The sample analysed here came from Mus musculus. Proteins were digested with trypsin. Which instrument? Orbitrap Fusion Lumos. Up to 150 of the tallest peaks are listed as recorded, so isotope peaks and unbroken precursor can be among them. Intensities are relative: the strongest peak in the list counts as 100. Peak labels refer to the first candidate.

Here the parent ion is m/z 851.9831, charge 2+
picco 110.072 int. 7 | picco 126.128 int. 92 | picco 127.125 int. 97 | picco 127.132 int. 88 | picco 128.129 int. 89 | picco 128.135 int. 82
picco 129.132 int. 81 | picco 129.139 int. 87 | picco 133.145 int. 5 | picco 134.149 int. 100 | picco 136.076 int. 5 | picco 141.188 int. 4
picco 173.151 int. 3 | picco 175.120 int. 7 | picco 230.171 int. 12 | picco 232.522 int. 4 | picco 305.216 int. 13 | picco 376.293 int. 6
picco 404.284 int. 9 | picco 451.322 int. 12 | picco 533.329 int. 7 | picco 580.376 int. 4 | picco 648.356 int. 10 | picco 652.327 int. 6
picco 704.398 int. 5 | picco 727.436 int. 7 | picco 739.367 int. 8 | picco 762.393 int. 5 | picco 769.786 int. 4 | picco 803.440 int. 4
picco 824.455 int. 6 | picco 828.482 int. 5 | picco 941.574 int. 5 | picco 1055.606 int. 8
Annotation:
126.128	reporter ion
127.125	reporter ion
127.132	reporter ion
128.129	reporter ion
128.135	reporter ion
129.132	reporter ion
129.139	reporter ion
133.145	reporter ion
134.149	reporter ion
305.216	whole tag
376.293	a1
404.284	b1
451.322	y1
533.329	b2
727.436	y3
762.393	b4
828.482	y4
941.574	y5
Rank 1: [+304.2071]-VENDLTFEK[+304.2071] (0.98)
Theoretical neutral mass: 1701.9434 Da; Intensity explained: 89%; Protein match: R86 (Serpinb9b, Q9DAV6); Protein's organism: Mus musculus; Measured neutral mass: 1701.952 Da